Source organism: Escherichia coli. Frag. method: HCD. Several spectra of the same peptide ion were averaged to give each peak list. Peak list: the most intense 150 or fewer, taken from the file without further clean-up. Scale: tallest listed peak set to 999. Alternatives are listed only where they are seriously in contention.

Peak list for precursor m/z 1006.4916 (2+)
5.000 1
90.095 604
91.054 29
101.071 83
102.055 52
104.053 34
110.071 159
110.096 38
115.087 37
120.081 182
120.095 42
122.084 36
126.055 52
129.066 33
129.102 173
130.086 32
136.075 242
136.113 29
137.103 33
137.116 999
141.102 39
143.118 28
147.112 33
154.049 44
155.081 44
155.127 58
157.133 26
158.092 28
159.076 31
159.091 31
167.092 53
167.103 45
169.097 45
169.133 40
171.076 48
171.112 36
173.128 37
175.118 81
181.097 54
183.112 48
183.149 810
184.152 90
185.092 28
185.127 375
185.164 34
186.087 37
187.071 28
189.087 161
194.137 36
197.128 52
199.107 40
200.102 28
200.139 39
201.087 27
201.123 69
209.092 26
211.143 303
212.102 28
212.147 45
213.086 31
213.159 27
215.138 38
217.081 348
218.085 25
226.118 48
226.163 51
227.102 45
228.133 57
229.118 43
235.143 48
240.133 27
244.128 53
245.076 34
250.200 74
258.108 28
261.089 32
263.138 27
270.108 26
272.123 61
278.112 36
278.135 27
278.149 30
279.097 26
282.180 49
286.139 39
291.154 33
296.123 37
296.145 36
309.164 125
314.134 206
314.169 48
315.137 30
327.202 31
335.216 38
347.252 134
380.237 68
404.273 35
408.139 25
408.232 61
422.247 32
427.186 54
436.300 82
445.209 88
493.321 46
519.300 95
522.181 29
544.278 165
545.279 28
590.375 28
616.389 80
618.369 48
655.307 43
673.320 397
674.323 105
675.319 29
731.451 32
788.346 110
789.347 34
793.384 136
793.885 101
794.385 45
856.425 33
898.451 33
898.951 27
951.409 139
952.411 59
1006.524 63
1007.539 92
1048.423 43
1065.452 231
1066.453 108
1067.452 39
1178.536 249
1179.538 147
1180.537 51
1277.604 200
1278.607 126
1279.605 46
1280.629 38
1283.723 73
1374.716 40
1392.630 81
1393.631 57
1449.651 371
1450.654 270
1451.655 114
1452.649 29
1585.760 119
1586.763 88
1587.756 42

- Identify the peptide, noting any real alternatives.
  SEPIK(+8.01)GDVLNYDEVMER(+10.01)
Match confidence: 99%

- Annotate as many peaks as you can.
  y5 at 673.320; y1 at 185.127; y12 at 1449.651; b2 at 217.081; y12 isotope at 1450.654; y9 at 1178.536; Y immonium at 136.075; y8 at 1065.452; b3 at 314.134; y10 at 1277.604; y4 at 544.278; a2 at 189.087; y9 isotope at 1179.538; y7 at 951.409; y13++ at 793.384; internal PIK(+8.01) at 347.252; y10 isotope at 1278.607; internal K(+8.01)GD at 309.164; y13 at 1585.760; y12 2nd isotope at 1451.655; y6 at 788.346; y8 isotope at 1066.453; y5 isotope at 674.323; y13++ isotope at 793.885; internal PIK(+8.01)GD at 519.300; y3 at 445.209; y13 isotope at 1586.763; y11 at 1392.630; internal K(+8.01)GDV at 408.232; internal GDV at 272.123; y7 isotope at 952.411; y11 isotope at 1393.631; E immonium at 102.055; y9 2nd isotope at 1180.537; y2 at 314.169; internal PIK(+8.01)GDV at 618.369; y10 2nd isotope at 1279.605; y13++ 2nd isotope at 794.385; y5-H2O at 655.307; y8-NH3 at 1048.423; y13 2nd isotope at 1587.756; y8 2nd isotope at 1067.452; a3 at 286.139; y10 3rd isotope at 1280.629; b3-H2O at 296.123; internal PIK(+8.01)G at 404.273; M immonium at 104.053; y6 isotope at 789.347; y15++ at 898.451; internal IK(+8.01)GD at 422.247; internal VLN at 327.202; b3 isotope at 315.137; y12 3rd isotope at 1452.649; internal NYDE at 522.181; y5 2nd isotope at 675.319; y4 isotope at 545.279; y15++ isotope at 898.951; internal YDE at 408.139; b2 isotope at 218.085

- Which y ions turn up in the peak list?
  y1, y2, y3, y4, y5, y6, y7, y8, y9, y10, y11, y12, y13 and y15.

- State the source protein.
  Formate acetyltransferase 1 (pflB, P09373), residues 463 to 479.